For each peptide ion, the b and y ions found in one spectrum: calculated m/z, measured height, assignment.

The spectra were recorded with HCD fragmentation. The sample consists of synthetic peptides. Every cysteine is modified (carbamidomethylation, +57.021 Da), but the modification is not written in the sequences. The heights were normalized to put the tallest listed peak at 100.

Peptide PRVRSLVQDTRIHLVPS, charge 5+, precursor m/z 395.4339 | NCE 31
106.050	2	y1
203.103	10	y2
255.169	1	b4++
298.685	5	b5++
355.227	11	b6++
404.761	5	b7++
436.921	9	b11+++
468.791	2	b8++
474.616	4	b12+++
520.302	100	b13+++
526.304	32	b9++
552.314	2	y5
557.997	30	b14+++
591.020	4	b15+++
711.420	1	b12++
779.950	3	b13++

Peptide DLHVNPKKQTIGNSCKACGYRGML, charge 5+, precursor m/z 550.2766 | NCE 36
132.102	97	y1
229.118	22	b2
263.142	3	y2
320.164	5	y3
366.177	97	b3
387.884	12	b10+++
465.246	37	b4
466.769	10	b8++
476.265	20	y4
528.260	28	y9++
530.799	12	b9++
579.289	40	b5
581.322	23	b10++
608.275	20	y10++
637.864	7	b11++
639.328	17	y5
651.791	42	y11++
666.375	12	b12++
696.350	48	y6
708.813	22	y12++
737.323	100	y13++
804.436	8	b7
856.380	53	y7
927.418	70	y8
1055.512	15	y9

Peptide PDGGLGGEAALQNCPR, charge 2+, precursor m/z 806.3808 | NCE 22
213.087	8	b2
270.108	5	b3
272.172	49	y2
327.130	16	b4
432.202	33	y3
440.214	68	b5
497.235	25	b6
546.245	44	y4
554.257	9	b7
674.304	81	y5
683.299	60	b8
700.341	75	y14++
754.337	49	b9
757.854	10	y15++
787.388	83	y6
825.374	54	b10
858.425	74	y7
929.462	87	y8
938.458	51	b11
1058.505	19	y9
1066.516	31	b12
1115.526	38	y10
1172.548	100	y11
1180.559	7	b13
1340.590	19	b14

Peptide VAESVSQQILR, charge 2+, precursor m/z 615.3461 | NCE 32
171.113	47	b2
175.119	15	y1
288.203	13	y2
300.155	11	b3
372.722	2	y6++
387.187	9	b4
401.287	9	y3
422.256	1	y7++
486.256	1	b5
529.346	16	y4
657.404	17	y5
744.436	100	y6
843.505	27	y7
930.537	50	y8
1059.579	36	y9
1130.616	15	y10

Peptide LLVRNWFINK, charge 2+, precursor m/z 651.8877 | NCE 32
147.113	37	y1
227.175	15	b2
261.156	90	y2
374.240	24	y3
391.737	10	b6++
465.271	6	b7++
482.345	7	b4
521.308	11	y4
538.804	3	y8++
596.388	11	b5
782.467	40	b6
821.430	4	y6
929.536	100	b7
977.532	4	y7
1042.620	80	b8
1076.600	11	y8
1156.663	33	b9

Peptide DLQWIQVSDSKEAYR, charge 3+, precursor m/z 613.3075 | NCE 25
229.118	13	b2
357.177	13	b3
377.198	4	y6++
434.712	2	y7++
478.228	8	y8++
527.762	10	y9++
538.262	1	y4
543.256	6	b4
591.791	25	y10++
648.333	46	y11++
656.340	2	b5
741.373	100	y12++
753.389	2	y6
805.402	39	y13++
868.416	2	y7
955.448	7	y8
1054.516	5	y9
1182.575	4	y10
1295.659	1	y11

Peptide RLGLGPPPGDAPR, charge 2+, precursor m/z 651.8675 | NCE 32
175.119	21	y1
272.172	7	y2
343.209	100	y3
346.216	3	b7++
497.319	9	b5
806.416	7	y8
863.437	9	y9
960.526	98	b10
1031.563	15	b11
1033.542	7	y11
1128.616	4	b12
1146.627	11	y12

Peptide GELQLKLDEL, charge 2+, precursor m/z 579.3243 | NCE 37
132.102	53	y1
187.071	100	b2
261.145	6	y2
300.155	31	b3
376.171	4	y3
428.214	13	b4
541.298	12	b5
617.350	56	y5
730.435	49	y6
782.477	10	b7
858.493	14	y7
897.504	14	b8
1026.547	5	b9

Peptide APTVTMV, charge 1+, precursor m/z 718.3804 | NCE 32
118.086	1	y1
169.097	34	b2
249.127	22	y2
270.145	100	b3
350.174	9	y3
369.213	42	b4
449.243	3	y4
470.261	40	b5
601.301	16	b6
647.343	10	y6

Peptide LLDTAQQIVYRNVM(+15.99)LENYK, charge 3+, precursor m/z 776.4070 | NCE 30
147.113	10	y1
227.175	40	b2
310.176	20	y2
342.202	20	b3
407.194	6	y6++
424.219	28	y3
443.250	5	b4
514.287	5	b5
553.262	13	y4
591.800	6	y9++
666.346	13	y5
673.332	11	y10++
722.866	18	y11++
770.404	4	b7
779.408	22	y12++
813.381	7	y6
843.438	28	y13++
907.467	37	y14++
942.985	37	y15++
993.509	41	y16++
1051.023	100	y17++
1107.565	18	y18++
1345.657	2	y10
1444.725	2	y11

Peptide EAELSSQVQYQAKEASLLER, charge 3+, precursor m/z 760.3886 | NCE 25
201.087	9	b2
330.130	23	b3
443.214	4	b4
473.272	3	y8++
508.790	3	y9++
530.246	5	b5
572.820	4	y10++
617.362	3	y5
654.351	13	y11++
688.399	3	y6
718.381	18	y12++
745.336	1	b7
767.915	23	y13++
817.441	3	y7
831.944	14	y14++
875.460	62	y15++
918.976	100	y16++
945.536	2	y8
975.518	29	y17++
1016.573	1	y9
1040.039	16	y18++
1144.632	1	y10

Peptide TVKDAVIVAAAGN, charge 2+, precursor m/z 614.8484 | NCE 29
133.061	100	y1
190.082	49	y2
201.123	31	b2
261.119	28	y3
403.194	25	y5
413.755	86	b8++
449.274	82	b9++
484.792	22	b10++
502.262	18	y6
515.282	14	b5
614.351	38	b6
615.346	54	y7
727.435	37	b7
826.503	21	b8
897.540	41	b9
968.578	22	b10

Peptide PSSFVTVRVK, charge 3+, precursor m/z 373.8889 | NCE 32
147.113	6	y1
185.092	10	b2
246.181	3	y2
251.179	1	y4++
272.124	15	b3
301.703	5	y5++
351.237	4	y6++
402.282	15	y3
419.193	16	b4
424.771	4	y7++
437.743	1	b8++
468.287	2	y8++
501.351	32	y4
511.803	2	y9++
518.261	2	b5
602.398	100	y5
701.467	36	y6
848.535	10	y7